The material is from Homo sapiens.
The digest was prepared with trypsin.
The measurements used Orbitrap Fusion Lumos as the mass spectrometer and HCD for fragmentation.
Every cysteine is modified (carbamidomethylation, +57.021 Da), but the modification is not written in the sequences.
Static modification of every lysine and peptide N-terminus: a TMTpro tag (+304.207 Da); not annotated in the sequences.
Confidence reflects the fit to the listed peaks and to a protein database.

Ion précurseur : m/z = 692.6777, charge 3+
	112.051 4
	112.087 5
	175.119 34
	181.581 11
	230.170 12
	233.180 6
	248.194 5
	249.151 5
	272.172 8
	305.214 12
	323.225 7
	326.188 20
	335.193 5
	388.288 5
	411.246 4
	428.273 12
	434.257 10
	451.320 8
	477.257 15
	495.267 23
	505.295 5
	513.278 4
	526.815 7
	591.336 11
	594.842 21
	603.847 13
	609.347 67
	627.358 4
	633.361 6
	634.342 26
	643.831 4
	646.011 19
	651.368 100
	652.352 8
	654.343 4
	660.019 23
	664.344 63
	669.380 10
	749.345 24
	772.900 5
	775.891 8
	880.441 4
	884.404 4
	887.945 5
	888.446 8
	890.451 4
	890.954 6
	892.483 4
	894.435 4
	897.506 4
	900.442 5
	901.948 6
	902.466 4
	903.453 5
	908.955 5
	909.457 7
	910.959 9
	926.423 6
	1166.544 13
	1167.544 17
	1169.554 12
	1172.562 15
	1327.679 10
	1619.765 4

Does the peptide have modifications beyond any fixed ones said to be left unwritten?
The answer is yes: phosphorylation on S9.

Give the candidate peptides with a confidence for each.
EAKDCDPGS(ph)PRR - 99%

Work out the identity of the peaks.
651.37  y6-H3PO4
664.34  b6(2+)
175.12  y1
749.35  y6
660.02  precursor-H3PO4(3+)
326.19  y6-H3PO4(2+)
428.27  y3
305.21  cleaved tag
434.26  b1
1327.68  b6
775.89  b9-H3PO4(2+)
526.82  b4(2+)
926.42  y8-H3PO4
505.30  b2
249.15  y4-H3PO4(2+)
772.90  y11-H3PO4(2+)
112.09  imm R-NH3
411.25  y3-NH3
902.47  b11-H3PO4(2+)